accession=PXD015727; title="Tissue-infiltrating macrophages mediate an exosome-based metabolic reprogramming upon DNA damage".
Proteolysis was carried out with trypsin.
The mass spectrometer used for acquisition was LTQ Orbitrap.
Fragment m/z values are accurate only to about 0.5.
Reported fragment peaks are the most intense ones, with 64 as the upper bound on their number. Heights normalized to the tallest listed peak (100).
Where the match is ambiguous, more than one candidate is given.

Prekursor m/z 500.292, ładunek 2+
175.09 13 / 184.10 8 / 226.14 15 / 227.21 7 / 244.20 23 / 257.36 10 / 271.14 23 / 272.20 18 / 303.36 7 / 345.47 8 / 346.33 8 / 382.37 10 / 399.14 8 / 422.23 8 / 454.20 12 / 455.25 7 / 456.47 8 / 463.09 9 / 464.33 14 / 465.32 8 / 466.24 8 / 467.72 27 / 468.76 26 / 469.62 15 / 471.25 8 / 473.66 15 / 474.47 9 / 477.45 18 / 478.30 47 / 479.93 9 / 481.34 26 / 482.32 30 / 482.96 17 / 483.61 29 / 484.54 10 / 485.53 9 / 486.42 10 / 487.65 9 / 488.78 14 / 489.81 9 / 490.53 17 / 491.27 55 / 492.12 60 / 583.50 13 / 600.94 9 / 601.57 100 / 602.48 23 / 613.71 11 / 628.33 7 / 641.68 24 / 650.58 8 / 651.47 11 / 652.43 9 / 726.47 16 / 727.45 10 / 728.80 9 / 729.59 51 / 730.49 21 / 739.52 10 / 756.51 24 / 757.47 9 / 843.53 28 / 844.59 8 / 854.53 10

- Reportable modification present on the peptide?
  Yes, the peptide has carbamidomethylation on the N-terminus.

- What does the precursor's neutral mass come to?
  998.569 Da; that is (m/z − 1.00728) times 2.

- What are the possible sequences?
  (cam)-VNKPPYPK
Match confidence: good, 85%

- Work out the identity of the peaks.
    226.14 y2-H2O
  244.20 y2
  271.14 b2
  382.37 b3-NH3
  399.14 b3
  478.30 b4-H2O
  491.27 parent-H2O^2+
  601.57 y5
  602.48 y5 13C
  729.59 y6
  730.49 y6 13C
  739.52 b6-NH3
  756.51 b6
  757.47 b6 13C
  843.53 y7
  844.59 y7 13C

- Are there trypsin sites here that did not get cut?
  Missed cleavages: none.

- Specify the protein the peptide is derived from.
  Plastin-2 (Lcp1, Q61233), residues 442 to 449 (shared; other genes: 1).